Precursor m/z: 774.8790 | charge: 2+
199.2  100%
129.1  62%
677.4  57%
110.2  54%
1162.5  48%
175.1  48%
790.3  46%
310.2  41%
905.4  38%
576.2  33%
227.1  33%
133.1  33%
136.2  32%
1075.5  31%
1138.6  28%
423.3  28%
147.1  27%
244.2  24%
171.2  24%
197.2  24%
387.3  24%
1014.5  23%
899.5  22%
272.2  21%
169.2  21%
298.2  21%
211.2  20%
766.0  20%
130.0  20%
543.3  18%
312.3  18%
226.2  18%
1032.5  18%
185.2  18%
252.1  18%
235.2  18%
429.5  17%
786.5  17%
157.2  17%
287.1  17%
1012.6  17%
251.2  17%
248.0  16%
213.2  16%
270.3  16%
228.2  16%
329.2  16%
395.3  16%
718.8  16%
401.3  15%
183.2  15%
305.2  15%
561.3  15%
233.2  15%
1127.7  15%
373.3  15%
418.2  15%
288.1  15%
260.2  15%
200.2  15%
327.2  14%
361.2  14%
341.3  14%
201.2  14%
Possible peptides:
* IIC[Carbamidomethyl]SGLDLTGSC[Carbamidomethyl]PR (0.99)
Error: -0.1 ppm | Share of listed intensity explained: 32% | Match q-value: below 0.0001 | Order taken from the database: G5-L6, G10-C12
What each peak is: [(175.1, "y1"), (199.2, "a2"), (227.1, "b2"), (272.2, "y2"), (576.2, "y5"), (677.4, "y6"), (766.0, "precursor-18^2"), (790.3, "y7"), (905.4, "y8"), (1012.6, "b10-18"), (1075.5, "y10"), (1162.5, "y11")]

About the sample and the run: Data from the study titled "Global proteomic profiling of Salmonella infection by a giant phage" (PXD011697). Sample details: organism: Salmonella enterica serovar Typhimurium; material: cells; medium: M9CA medium with glucose. The peptides result from digestion with trypsin. The spectra were recorded on Orbitrap Fusion Lumos. Expect fragment mass errors of up to 0.5 m/z.